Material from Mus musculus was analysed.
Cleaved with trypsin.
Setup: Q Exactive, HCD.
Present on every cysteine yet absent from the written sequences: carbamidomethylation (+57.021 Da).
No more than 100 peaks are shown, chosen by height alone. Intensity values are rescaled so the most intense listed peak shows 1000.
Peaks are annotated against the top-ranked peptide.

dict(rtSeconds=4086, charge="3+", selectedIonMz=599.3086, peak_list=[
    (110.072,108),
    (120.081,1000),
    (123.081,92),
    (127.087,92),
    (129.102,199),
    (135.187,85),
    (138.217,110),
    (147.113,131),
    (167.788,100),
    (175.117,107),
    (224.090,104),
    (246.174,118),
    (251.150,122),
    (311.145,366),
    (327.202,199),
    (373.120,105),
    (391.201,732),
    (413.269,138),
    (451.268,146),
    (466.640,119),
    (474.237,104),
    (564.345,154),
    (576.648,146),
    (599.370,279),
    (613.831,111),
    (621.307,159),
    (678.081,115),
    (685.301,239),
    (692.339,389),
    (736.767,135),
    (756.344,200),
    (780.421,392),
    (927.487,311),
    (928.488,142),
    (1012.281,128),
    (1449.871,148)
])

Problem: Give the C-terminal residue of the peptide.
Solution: K, lysine.

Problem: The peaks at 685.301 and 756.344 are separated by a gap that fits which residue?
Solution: The difference is 71.043, which corresponds to alanine (A), residue mass 71.037.

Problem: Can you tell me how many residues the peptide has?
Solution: 15 residues in total.

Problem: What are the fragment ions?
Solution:
110.072 → imm H
120.081 → imm F
129.102 → y(1)-H2O
147.113 → y(1)
251.150 → b(2)
327.202 → y(3)-CH4SO
391.201 → y(3)
451.268 → b(4)
474.237 → y(4)-CH4SO
564.345 → b(5)
621.307 → y(5)-CH4SO
685.301 → y(5)
692.339 → y(6)-CH4SO
756.344 → y(6)
780.421 → b(7)
927.487 → b(8)
928.488 → b(8) 13C

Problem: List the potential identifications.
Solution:
1. IHSLITDFLAFM(ox)PM(ox)K	0.99

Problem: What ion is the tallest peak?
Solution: m/z: 120.081 | Ion: imm F | Description: the immonium ion of phenylalanine

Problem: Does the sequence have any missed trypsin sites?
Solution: No site was missed.

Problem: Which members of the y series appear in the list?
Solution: y1, y3, y5 and y6.

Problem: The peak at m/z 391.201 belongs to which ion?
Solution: The ion y(3) accounts for m/z 391.201: the last 3 residues (PMK), charge 1+.